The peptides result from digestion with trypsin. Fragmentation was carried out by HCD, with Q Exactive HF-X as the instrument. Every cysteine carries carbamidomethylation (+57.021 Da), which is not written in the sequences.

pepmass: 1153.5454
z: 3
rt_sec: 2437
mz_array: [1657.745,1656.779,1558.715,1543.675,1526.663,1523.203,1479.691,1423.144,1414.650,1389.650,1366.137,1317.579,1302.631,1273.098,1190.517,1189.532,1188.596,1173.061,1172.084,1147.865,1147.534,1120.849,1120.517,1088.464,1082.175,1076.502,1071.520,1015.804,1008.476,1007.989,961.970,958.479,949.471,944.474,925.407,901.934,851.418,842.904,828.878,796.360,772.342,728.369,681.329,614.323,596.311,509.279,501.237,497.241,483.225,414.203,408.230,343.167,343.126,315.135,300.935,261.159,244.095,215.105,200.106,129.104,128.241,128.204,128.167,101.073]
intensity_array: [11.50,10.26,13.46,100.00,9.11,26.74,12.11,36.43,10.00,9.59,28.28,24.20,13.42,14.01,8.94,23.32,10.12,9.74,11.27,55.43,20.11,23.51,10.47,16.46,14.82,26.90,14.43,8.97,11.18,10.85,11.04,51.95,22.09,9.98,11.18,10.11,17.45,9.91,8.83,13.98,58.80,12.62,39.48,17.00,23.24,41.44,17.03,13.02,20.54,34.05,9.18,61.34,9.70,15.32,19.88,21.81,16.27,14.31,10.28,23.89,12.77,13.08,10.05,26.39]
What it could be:
1. VDQASLNGESDEAKKETLPEGATYEDGDTFNK (99%)
Modified residues: none
Molecular formula: C145H224N38O60
Species: Carnobacterium maltaromaticum
What each peak is:
| m/z | ion |
|---|---|
| 101.073 | Imm-Q |
| 129.104 | y1-H2O |
| 200.106 | int(QA) |
| 215.105 | b2 |
| 244.095 | int(DQ) |
| 261.159 | y2 |
| 315.135 | int(DQA) |
| 343.167 | b3 |
| 408.230 | y3 |
| 414.203 | b4 |
| 483.225 | b5-H2O |
| 501.237 | b5 |
| 509.279 | y4 |
| 596.311 | b6-H2O |
| 614.323 | b6 |
| 681.329 | y6 |
| 728.369 | b7 |
| 772.342 | y14++ |
| 796.360 | y7 |
| 828.878 | y15++ |
| 842.904 | b16-NH3++ |
| 851.418 | b16++ |
| 901.934 | b17++ |
| 925.407 | y8 |
| 949.471 | b18-H2O++ |
| 958.479 | b18++ |
| 1007.989 | y18++ |
| 1071.520 | b20++ |
| 1082.175 | y30+++ |
| 1088.464 | y9 |
| 1120.517 | y31+++ |
| 1120.849 | y31+++ isotope |
| 1147.534 | precursor-H2O+++ |
| 1147.865 | precursor-NH3+++ |
| 1273.098 | y23++ |
| 1317.579 | y12 |
| 1366.137 | y25++ |
| 1389.650 | b26++ |
| 1414.650 | y26-NH3++ |
| 1423.144 | y26++ |
| 1479.691 | y27++ |
| 1523.203 | y28++ |
| 1526.663 | y14-NH3 |
| 1543.675 | y14 |
| 1558.715 | y29++ |
| 1656.779 | y15 |